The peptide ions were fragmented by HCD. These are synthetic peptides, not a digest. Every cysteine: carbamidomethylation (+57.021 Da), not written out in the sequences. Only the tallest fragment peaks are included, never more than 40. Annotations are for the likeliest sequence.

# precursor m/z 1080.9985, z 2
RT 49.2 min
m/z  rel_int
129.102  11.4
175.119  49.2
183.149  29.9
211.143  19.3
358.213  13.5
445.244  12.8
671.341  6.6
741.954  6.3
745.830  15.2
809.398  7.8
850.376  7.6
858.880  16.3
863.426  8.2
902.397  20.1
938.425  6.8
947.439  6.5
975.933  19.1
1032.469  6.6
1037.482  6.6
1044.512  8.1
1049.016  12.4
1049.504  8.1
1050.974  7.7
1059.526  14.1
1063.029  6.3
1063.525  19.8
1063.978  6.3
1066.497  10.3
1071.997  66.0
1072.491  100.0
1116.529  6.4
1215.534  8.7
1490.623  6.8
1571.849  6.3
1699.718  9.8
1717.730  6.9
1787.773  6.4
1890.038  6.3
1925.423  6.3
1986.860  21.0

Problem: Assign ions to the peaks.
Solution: 175.119 = y1 +R; 809.398 = y6; 938.425 = y7 +E; 745.830 = y11 2+; 858.880 = y13 2+ +PE; 902.397 = y14 2+ +S; 975.933 = y15 2+ +F; 1032.469 = y16 2+ +I; 211.143 = b2 +PI; 358.213 = b3 +F; 445.244 = b4 +S; 671.341 = b6 +PE; 947.439 = b8 +FE; 1986.860 = b16; 1699.718 = y13-NH3; 850.376 = y13-NH3 2+; 183.149 = a2; 1071.997 = precursor-H2O 2+; 1072.491 = precursor-NH3 2+

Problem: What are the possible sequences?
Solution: PIFSPEFEFEEEFSRDR
Estimated probability: 99%

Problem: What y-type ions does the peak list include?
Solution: y1, y6, y7, y11, y13, y14, y15 and y16.

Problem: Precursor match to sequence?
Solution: m/z (calc) = 1080.9973; error = +1.1 ppm.